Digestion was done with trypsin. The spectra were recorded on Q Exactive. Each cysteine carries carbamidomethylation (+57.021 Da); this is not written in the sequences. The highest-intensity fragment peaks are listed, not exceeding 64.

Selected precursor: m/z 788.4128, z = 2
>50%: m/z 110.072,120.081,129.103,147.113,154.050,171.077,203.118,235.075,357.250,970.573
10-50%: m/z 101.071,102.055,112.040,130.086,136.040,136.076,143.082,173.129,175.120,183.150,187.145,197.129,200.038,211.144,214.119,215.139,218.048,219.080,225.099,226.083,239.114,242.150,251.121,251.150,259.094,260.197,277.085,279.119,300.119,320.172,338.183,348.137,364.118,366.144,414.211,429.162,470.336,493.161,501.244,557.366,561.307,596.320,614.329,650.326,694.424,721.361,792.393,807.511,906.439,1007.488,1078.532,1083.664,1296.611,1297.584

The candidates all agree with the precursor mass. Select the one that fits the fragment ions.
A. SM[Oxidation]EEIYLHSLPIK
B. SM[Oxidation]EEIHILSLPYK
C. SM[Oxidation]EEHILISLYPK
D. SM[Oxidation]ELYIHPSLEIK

Selected: A, SM[Oxidation]EEIYLHSLPIK. The b and y ions that match come to 12 for A, 6 for B, 5 for C and 4 for D.

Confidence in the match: highly likely
Peak assignments: 102.055 (imm E), 110.072 (imm H), 129.103 (y1-H2O), 130.086 (y1-NH3), 136.076 (imm Y), 147.113 (y1), 171.077 (b2-CH4SO), 235.075 (b2), 260.197 (y2), 300.119 (b3-CH4SO), 320.172 (internal LHS-H2O), 338.183 (internal LHS), 357.250 (y3), 364.118 (b3), 414.211 (internal YLH), 429.162 (b4-CH4SO), 470.336 (y4), 493.161 (b4), 501.244 (internal YLHS), 557.366 (y5), 694.424 (y6), 807.511 (y7), 970.573 (y8), 1083.664 (y9)